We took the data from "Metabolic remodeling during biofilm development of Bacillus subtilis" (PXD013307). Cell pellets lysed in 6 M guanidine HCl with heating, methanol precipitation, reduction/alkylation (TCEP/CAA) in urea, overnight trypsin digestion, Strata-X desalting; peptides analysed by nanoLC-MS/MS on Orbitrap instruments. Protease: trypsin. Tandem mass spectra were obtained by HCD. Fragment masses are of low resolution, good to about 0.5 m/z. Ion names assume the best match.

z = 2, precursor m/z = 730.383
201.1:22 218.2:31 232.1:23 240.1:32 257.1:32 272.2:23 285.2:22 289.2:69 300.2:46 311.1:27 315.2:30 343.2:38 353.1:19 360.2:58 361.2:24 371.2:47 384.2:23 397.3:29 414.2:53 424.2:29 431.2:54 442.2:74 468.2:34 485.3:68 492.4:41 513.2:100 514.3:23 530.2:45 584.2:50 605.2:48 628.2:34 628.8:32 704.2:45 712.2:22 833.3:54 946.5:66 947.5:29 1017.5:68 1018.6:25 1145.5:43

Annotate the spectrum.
{"y2 +GR": 232.1, "y5 +LME": 605.2, "y6 +V": 704.2, "y6++": 353.1, "y7 +E": 833.3, "y8 +L": 946.5, "y9 +A": 1017.5, "y10 +Q": 1145.5, "b3 +SVQ": 315.2, "y8 isotope": 947.5, "y9 isotope": 1018.6}

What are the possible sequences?
SVQQALEVLMEGR
Posterior probability: 99%

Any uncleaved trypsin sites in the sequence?
No, none.

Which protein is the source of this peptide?
Multidrug resistance ABC transporter ATP-binding/permease protein BmrA (bmrA, O06967), residues 516 to 528.

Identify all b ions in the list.
b3.